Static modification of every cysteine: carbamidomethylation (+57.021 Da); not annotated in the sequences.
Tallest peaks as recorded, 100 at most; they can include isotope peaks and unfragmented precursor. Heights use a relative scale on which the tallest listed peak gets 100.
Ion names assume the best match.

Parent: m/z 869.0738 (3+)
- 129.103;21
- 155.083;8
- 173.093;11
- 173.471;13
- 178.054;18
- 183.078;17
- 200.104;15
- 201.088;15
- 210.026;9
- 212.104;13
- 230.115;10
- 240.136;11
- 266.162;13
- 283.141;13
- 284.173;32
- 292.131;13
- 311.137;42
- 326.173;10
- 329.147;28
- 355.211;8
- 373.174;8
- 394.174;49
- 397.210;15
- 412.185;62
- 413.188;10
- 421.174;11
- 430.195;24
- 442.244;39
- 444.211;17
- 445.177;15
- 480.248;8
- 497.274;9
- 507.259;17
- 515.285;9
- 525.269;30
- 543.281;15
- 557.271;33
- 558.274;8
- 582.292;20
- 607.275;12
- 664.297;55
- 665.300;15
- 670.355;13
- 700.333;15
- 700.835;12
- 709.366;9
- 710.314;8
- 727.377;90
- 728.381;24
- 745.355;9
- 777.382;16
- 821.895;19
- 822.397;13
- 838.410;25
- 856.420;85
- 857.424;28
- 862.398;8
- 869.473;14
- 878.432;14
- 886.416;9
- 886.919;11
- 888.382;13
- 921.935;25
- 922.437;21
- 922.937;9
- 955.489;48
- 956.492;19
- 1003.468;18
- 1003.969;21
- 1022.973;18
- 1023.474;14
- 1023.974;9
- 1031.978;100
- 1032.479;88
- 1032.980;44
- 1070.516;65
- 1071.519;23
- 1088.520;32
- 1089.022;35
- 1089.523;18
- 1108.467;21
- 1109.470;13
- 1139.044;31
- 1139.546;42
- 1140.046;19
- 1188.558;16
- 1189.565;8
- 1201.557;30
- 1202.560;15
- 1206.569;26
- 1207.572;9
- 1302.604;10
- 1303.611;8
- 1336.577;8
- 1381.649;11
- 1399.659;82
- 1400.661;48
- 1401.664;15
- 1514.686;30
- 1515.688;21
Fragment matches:
| m/z | ion |
|---|---|
| 284.173 | y2 +HK |
| 355.211 | y3 +A |
| 442.244 | y4 +S |
| 557.271 | y5 +D |
| 670.355 | y6 +I |
| 727.377 | y7 +G |
| 856.420 | y8 +E |
| 955.489 | y9 +V |
| 1070.516 | y10 +D |
| 1201.557 | y11 +M |
| 1302.604 | y12 +T |
| 1399.659 | y13 +P |
| 700.333 | y13²⁺ |
| 1514.686 | y14 +D |
| 821.895 | y15²⁺ +K |
| 886.416 | y16²⁺ +E |
| 921.935 | y17²⁺ +A |
| 1003.468 | y18²⁺ +Y |
| 1031.978 | y19²⁺ +G |
| 1088.520 | y20²⁺ +L |
| 1139.044 | y21²⁺ +T |
| 201.088 | b2 +EA |
| 329.147 | b3 +Q |
| 430.195 | b4 +T |
| 543.281 | b5 +L |
| 1206.569 | b11 |
| 129.103 | y1-H2O |
| 266.162 | y2-H2O |
| 709.366 | y7-H2O |
| 838.410 | y8-H2O |
| 1381.649 | y13-H2O |
| 1022.973 | y19-H2O²⁺ |
| 183.078 | b2-H2O |
| 311.137 | b3-H2O |
| 412.185 | b4-H2O |
| 525.269 | b5-H2O |
| 582.292 | b6-H2O |
| 745.355 | b7-H2O |
| 1188.558 | b11-H2O |
| 173.093 | a2 |
| 515.285 | a5 |
| 200.104 | internal AQ |
| 212.104 | internal QT-H2O |
| 230.115 | internal QT |
| 292.131 | internal GYA |
| 373.174 | internal EKD |
| 421.174 | internal GYAE |
| 444.211 | internal AEKD |
| 445.177 | internal DPTM |
| 413.188 | b4-H2O isotope |
| 558.274 | y5 isotope |
| 700.835 | y13²⁺ isotope |
| 728.381 | y7 isotope |
| 822.397 | y15²⁺ isotope |
| 857.424 | y8 isotope |
| 886.919 | y16²⁺ isotope |
| 922.437 | y17²⁺ isotope |
| 922.937 | y17²⁺ 2nd isotope |
| 956.492 | y9 isotope |
| 1003.969 | y18²⁺ isotope |
| 1023.474 | y19-H2O²⁺ isotope |
| 1023.974 | y19-H2O²⁺ 2nd isotope |
| 1032.479 | y19²⁺ isotope |
| 1032.980 | y19²⁺ 2nd isotope |
| 1071.519 | y10 isotope |
| 1089.022 | y20²⁺ isotope |
| 1089.523 | y20²⁺ 2nd isotope |
| 1139.546 | y21²⁺ isotope |
| 1140.046 | y21²⁺ 2nd isotope |
| 1189.565 | b11-H2O isotope |
| 1202.560 | y11 isotope |
| 1207.572 | b11 isotope |
| 1303.611 | y12 isotope |
| 1400.661 | y13 isotope |
| 1401.664 | y13 2nd isotope |
| 1515.688 | y14 isotope |
Best hit: EAQTLGYAEKDPTMDVEGIDSAHK (prob. 99%)
Share of listed intensity explained: 84%
Bond coverage: 21 of 23
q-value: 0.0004
Protein match: Homoserine dehydrogenase (hom, Q1Q4Z4)
Protein positions: 183-206
Order not fixed by the main ion series: E1-A2, H23-K24

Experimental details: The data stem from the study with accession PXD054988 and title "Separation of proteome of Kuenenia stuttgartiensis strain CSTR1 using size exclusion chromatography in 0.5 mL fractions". The biological material was derived from Candidatus Kuenenia stuttgartensis. French press lysis, SEC (Superdex 200, 100 mM ammonium bicarbonate), GAPDH internal standard, DTT/IAA, trypsin digestion, C18 desalting, nano-LC-MS/MS on Orbitrap Fusion, 60 min gradient. Experimental condition: run type: fraction series; strain: CSTR1; material: cell extract; extract: size exclusion fraction F18 (0.5 mL); fraction: F18. Protease for the digest: trypsin. MS2 spectra: HCD, acquired on Orbitrap Fusion.